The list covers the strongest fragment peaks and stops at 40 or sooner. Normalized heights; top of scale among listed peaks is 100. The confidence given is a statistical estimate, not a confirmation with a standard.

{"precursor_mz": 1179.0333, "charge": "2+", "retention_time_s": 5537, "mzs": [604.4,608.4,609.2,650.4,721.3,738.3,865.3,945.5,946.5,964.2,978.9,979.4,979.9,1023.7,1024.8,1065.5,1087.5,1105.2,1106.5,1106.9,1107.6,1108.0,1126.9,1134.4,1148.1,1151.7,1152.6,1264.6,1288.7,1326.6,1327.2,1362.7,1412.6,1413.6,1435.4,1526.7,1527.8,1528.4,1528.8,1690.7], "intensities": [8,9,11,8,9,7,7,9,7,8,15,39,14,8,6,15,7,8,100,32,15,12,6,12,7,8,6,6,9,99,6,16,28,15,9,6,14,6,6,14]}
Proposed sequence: EVGDPGLYNPYENTSLGASMSR
Posterior probability: 0.90
PTMs: none; Elemental formula: C100H153N27O37S; Theoretical neutral mass: 2356.0641 Da; Precursor mass error: -5.1 ppm; Cleavages seen: 6 of 21; Protein: Flagellar associated protein (AB1Y20_010178, A0AB34K3N6); Organism: Prymnesium parvum; Order taken from the database: E1-D4, P5-Y8, P10-E12, N13-S15, G17-R22
Fragment ions: 608.4 -> y6 | 650.4 -> b7-H2O | 721.3 -> y7 | 945.5 -> b9 | 946.5 -> b9 13C | 979.4 -> y18++ | 1023.7 -> y10 | 1024.8 -> y10 13C | 1412.6 -> y13 | 1413.6 -> y13 13C | 1526.7 -> y14

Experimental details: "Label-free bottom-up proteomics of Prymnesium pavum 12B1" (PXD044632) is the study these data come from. The sample is from Prymnesium parvum. Sample details: strain: 12B1; material: lyophilized cell pellet; extract: tryptic peptides (urea/SDS lysate). The digesting enzyme was trypsin. Precursors were fragmented using CID; instrument: Orbitrap Fusion. Fragments were measured at unit resolution, so match them within 0.5 m/z.